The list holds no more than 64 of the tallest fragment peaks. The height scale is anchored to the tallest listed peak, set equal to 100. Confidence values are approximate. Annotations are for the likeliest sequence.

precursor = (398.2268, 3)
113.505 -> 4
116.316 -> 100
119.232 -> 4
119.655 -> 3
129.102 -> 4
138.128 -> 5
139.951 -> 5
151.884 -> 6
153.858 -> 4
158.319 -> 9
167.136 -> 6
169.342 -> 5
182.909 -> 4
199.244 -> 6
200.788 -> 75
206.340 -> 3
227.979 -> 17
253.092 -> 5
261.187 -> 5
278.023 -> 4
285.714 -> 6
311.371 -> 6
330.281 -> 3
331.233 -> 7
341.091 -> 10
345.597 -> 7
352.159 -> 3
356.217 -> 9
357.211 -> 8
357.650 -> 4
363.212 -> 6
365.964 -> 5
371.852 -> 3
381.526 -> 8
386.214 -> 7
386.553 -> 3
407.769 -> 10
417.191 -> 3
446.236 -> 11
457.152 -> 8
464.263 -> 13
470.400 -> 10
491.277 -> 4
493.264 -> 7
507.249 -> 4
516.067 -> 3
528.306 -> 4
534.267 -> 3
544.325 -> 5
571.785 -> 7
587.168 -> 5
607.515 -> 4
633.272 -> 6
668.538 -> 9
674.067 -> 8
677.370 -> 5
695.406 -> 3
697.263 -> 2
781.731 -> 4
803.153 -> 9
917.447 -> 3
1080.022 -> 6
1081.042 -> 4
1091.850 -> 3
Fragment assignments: {"y7 2+": 357.211, "y10 2+ +DVK": 528.306, "b2 +HD": 253.092, "b3 +V": 352.159, "y7-H2O": 695.406}
Top candidate: HDVKPTLKPAS [leaning]

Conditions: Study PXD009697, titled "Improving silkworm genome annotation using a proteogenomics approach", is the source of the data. The sample was obtained from Bombyx mori. The peptides result from digestion with trypsin. Instrument = LTQ Orbitrap.